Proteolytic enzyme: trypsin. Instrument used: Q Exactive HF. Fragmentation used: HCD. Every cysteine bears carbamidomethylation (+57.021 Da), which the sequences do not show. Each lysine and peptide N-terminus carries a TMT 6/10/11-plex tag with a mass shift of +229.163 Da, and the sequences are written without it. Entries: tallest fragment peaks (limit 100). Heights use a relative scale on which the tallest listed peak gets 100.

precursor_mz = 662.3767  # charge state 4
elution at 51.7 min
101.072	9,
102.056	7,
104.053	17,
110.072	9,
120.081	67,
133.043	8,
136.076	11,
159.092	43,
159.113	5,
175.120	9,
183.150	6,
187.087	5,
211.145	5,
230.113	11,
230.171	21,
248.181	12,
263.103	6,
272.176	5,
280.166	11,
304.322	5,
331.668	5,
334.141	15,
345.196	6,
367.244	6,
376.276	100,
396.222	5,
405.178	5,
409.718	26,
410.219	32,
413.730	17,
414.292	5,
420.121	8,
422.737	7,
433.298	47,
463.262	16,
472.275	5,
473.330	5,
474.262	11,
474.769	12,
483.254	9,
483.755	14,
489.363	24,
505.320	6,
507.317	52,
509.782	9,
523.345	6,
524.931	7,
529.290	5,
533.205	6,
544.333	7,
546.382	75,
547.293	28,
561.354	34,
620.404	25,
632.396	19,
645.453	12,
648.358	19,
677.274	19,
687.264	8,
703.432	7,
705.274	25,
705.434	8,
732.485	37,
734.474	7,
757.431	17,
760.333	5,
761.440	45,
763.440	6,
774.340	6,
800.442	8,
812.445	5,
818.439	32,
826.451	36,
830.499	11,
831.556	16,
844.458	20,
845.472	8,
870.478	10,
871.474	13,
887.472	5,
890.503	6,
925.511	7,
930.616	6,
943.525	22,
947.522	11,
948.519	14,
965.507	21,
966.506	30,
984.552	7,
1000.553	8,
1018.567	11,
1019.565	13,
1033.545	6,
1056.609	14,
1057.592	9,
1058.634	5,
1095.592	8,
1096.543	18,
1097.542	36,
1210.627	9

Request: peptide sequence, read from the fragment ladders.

For the precursor at m/z 662.3767 in charge state 4+, the neutral mass is 2645.478 Da.

Starting from water plus a proton (19.018), the y series reads from the C-terminus:
y1 376.276: +357.258 = K(+229.16)
y2 489.363: +113.087 = L/I
y3 546.382: +57.019 = G
y4 645.453: +99.071 = V
y5 732.485: +87.032 = S
y6 831.556: +99.071 = V
y7 930.616: +99.060 = V
Delta (MH+ - last y): 1715.87 = a stretch that the mass alone does not identify

Beginning at a proton (1.007), read the b ions from the N-terminus:
b1 345.196: +344.189 = D with the terminal +229.16
b3 547.293: +202.097 = possibly A + M, or T + T
b5 757.431: +210.138 = possibly L/I + P
b6 844.458: +87.027 = S
b7 943.525: +99.067 = V
b8 1056.609: +113.084 = L/I

From b 1056.609, y 930.616 and the neutral mass: 660.27 = a stretch that the mass alone does not identify

From these steps alone: D<gap 202.097><gap 210.138>SVL<gap 660.27>VVSVGLK. Leu and Ile weigh the same, so both are written L.

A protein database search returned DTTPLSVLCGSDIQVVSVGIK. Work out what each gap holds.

202.097: TT, 202.095 by calculation
210.138: PL, 210.137 by calculation
660.27: C(+57.02)GSDIQ, 660.254 by calculation
The whole peptide comes to 2645.472 Da, against 2645.478 measured.

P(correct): 0.99
Peak labels: 376.276 [y1], 489.363 [y2], 546.382 [y3], 645.453 [y4], 732.485 [y5], 831.556 [y6], 930.616 [y7], 345.196 [b1], 547.293 [b3], 757.431 [b5], 844.458 [b6], 943.525 [b7], 1056.609 [b8], 529.290 [b3-H2O], 826.451 [b6-H2O], 925.511 [b7-H2O], 420.121 [int CGSD], 101.072 [immonium Q], 133.043 [immonium C(cam)], 230.171 [intact tag]
Further peaks fit a co-eluting peptide: AFAELWAFDAAQGK (3+, m/z 661.70): 433.298 [y2], 561.354 [y3], 632.396 [y4], 648.358 [b4], 703.432 [y5], 761.440 [b5], 947.522 [b6]